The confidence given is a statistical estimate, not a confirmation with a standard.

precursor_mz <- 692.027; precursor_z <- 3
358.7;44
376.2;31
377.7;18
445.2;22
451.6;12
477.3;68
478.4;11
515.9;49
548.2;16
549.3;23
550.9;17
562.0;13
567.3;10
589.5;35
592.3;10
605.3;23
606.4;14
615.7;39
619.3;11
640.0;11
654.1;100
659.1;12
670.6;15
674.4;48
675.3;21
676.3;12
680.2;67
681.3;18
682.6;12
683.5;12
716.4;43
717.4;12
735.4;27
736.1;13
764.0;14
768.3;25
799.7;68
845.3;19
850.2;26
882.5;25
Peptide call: (ac)-METSALK(ac)QQEQPAATK(tmt) 0.99
Share of listed intensity explained: 41%; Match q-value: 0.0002; Protein: Replication factor C subunit 5 (RFC5, P40937); Protein positions: 1-16; Protein's organism: Homo sapiens
Explained peaks: 376.2 is y1; 477.3 is y2; 548.2 is y3; 619.3 is y4; 716.4 is y5; 358.7 is y5++; 845.3 is b7; 680.2 is b11++; 764.0 is b13++; 799.7 is b14++; 615.7 is b10++ or y9++; 478.4 is y2 iso1; 717.4 is y5 iso1

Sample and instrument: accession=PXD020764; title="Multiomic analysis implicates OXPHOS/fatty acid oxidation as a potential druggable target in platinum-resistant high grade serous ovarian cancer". Organism: Homo sapiens. Sample conditions: material: cells; health: high grade serous ovarian cancer; extract: acetyl-lysine peptide enrichment (acetylome); multiplexed conditions: cell line pairs (platinum-sensitive and resistant), carboplatin 8 h, 24 h or vehicle, plus bridge channel. Proteins were proteolysed with trypsin. Fragment spectra were generated by CID and measured on Orbitrap Fusion. Fragment masses are of low resolution, good to about 0.5 m/z.